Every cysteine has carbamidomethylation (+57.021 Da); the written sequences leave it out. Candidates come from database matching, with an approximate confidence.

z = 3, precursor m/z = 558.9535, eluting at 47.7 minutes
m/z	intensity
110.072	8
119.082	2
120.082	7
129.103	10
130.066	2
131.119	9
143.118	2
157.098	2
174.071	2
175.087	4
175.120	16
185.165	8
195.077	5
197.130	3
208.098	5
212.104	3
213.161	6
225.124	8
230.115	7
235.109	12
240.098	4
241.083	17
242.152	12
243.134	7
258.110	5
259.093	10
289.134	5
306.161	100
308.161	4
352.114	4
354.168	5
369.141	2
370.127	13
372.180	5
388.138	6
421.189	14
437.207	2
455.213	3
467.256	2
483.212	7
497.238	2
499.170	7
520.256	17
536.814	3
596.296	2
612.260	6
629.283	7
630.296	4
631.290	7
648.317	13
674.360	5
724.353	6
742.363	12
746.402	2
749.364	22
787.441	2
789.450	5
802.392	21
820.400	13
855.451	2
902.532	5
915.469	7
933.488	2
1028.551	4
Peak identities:
175.120 y1+
306.161 y2+
421.189 y3+
520.256 y4+
648.317 y5+
749.364 y6+
820.400 y7+
933.488 y8+
242.152 b2+
629.283 b5+
742.363 b6+
855.451 b7+
289.134 y2-NH3+
631.290 y5-NH3+
802.392 y7-H2O+
915.469 y8-H2O+
225.124 b2-NH3+
354.168 b3-NH3+
483.212 b4-NH3+
612.260 b5-NH3+
724.353 b6-H2O+
212.104 int(TQ-H2O)
230.115 int(TQ)
240.098 int(QE-H2O)
241.083 int(EE-H2O)
243.134 int(EL)
258.110 int(QE)
259.093 int(EE)
370.127 int(EEE-H2O)
372.180 int(EEL)
388.138 int(EEE)
Ranked matches:
1. LQEEELLATQVDMR | 0.99
Calculated mass: 1673.8294 Da
Bonds covered: 10 of 13
Precursor neutral mass: 1673.839 Da

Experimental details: The sample was sourced from Homo sapiens. Protease used: trypsin. The fragmentation method was HCD.